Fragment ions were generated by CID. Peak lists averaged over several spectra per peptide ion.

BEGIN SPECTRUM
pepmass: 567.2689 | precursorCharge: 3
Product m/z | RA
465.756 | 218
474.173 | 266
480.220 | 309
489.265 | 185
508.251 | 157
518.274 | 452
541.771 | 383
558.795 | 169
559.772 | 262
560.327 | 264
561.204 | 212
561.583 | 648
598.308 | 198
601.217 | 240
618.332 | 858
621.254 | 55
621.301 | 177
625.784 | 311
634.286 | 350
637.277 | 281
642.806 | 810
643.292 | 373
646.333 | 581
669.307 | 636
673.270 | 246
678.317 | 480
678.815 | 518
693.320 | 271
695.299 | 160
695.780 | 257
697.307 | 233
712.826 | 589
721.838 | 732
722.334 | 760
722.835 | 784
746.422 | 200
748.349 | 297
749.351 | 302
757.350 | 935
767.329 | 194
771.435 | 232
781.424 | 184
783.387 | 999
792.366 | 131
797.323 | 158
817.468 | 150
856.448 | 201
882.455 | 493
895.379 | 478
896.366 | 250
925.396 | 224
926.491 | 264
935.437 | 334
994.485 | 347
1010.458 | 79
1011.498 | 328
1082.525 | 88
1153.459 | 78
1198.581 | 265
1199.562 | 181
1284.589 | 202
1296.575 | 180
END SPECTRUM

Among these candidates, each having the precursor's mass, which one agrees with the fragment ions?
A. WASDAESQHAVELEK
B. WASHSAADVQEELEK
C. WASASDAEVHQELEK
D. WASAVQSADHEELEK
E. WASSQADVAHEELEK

C

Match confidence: 0.99
What each peak is: {"y6": 783.387, "y14²⁺": 757.350, "y11²⁺": 642.806, "y13²⁺+2i": 722.835, "y13²⁺+i": 722.334, "y13²⁺": 721.838, "prec-NH3³⁺": 561.583, "y12-H2O²⁺": 669.307, "b13²⁺": 712.826, "y5": 646.333, "y12²⁺+i": 678.815, "y7": 882.455, "y12²⁺": 678.317, "y4": 518.274, "y9²⁺": 541.771, "y11-NH3²⁺": 634.286, "y8-NH3": 994.485, "y8": 1011.498, "y14-H2O²⁺": 748.349, "y11": 1284.589, "HQEL internal": 508.251, "y9": 1082.525}